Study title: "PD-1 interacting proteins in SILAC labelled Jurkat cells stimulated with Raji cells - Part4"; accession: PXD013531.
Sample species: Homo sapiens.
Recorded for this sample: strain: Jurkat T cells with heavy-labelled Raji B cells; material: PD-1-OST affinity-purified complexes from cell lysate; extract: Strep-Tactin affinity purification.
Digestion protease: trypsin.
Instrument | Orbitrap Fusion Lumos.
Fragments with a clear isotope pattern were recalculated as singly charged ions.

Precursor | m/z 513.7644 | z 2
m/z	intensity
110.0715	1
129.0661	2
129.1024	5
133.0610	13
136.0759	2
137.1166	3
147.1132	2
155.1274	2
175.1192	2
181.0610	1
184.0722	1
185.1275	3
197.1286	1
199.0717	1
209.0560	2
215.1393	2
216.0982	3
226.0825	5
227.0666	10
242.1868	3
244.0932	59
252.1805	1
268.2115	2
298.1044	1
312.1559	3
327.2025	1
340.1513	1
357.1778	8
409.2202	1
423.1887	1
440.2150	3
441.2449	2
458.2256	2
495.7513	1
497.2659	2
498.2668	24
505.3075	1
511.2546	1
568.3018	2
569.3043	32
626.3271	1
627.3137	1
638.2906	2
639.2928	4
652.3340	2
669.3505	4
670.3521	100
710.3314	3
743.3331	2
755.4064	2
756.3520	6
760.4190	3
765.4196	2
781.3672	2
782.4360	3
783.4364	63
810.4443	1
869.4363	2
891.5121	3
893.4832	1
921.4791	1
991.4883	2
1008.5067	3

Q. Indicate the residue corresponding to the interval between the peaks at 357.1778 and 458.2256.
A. That is a gap of 101.0478, so it matches threonine (T) (residue mass 101.0477).

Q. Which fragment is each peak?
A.
ion	m/z
y1	185.13
y3	327.20
y4	441.24
y5	498.27
y6	569.30
y7	670.35
y8	783.44
b2	244.09
b3	357.18
b4	458.23
y8-H2O	765.42
y9-H2O	893.48
b2-H2O	226.08
b2-NH3	227.07
b3-NH3	340.15
b4-H2O	440.22
b5-H2O	511.25
a2	216.10
internal AG	129.07
internal IT-H2O	197.13
internal IT	215.14

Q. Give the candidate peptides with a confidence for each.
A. DQITAGNAAR(+10)
Probability correct: 99%

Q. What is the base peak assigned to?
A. Peak m/z 670.3521 -> y7: the last 7 residues (TAGNAAR), charge 1+.

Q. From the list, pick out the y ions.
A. y1, y3, y4, y5, y6, y7 and y8.

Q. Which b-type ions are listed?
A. b2, b3 and b4.